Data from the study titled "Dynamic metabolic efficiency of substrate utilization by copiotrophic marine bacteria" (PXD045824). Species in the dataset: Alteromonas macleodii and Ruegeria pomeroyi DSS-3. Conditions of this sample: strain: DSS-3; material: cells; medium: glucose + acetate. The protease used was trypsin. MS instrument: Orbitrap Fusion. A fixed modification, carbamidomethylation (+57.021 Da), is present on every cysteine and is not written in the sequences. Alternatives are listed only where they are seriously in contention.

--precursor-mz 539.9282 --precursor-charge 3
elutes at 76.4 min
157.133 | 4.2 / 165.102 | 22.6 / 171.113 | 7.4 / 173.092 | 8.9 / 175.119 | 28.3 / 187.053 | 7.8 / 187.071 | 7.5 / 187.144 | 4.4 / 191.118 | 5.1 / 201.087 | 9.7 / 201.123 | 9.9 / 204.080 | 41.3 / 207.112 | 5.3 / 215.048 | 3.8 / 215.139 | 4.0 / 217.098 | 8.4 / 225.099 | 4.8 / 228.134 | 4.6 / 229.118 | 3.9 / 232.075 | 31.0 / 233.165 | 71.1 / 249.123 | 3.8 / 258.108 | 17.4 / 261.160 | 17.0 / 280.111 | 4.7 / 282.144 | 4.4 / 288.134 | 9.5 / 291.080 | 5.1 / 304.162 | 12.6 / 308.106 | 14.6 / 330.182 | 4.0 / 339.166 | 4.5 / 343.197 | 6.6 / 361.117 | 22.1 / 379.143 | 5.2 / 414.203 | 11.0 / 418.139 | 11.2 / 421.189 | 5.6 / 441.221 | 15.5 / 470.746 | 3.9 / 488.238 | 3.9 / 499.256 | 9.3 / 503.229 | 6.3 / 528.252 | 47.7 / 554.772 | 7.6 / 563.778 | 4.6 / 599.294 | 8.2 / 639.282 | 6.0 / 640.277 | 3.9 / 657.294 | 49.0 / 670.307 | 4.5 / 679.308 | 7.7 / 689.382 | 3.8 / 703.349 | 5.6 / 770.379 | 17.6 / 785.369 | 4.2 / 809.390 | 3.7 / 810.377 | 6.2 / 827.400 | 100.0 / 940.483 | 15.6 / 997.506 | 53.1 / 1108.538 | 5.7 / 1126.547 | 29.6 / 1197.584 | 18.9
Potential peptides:
  IFCAEGLGLESHER (prob. 0.99)
Chemical formula: C69H108N20O23S
Calculated mass: 1616.7617 Da
Mass error: +0.7 ppm
Cleavages seen: 12 of 13
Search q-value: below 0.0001
From protein: Putative NAD(P)H nitroreductase (SPO0935, Q5LUW7)
Species: Ruegeria pomeroyi
Order not shown by the fragments: I1-F2
Assigned peaks: y7 (827.400), a2 (233.165), y9 (997.506), y5 (657.294), y4 (528.252), int CA-CO (204.080), int CA (232.075), y10 (1126.547), y1 (175.119), int CAE (361.117), y11 (1197.584), y6 (770.379), int AEG (258.108), b2 (261.160), y8 (940.483), y3 (441.221), int FC (308.106), y2 (304.162), int CAEG (418.139), y7 2+ (414.203), int AE (201.087), y9 2+ (499.256), int AE-CO (173.092), y11 2+ (599.294), y12 2+ (679.308), y10-H2O 2+ (554.772), int EG (187.071), int GL (171.113), y7-NH3 (810.377), y5-H2O (639.282), y10-H2O (1108.538), b3 (421.189), int FCA (379.143), int SH (225.099), int FC-CO (280.111), int GLG (228.134), y10 2+ (563.778), y12-H2O 2+ (670.307), y8 2+ (470.746), y7-H2O (809.390)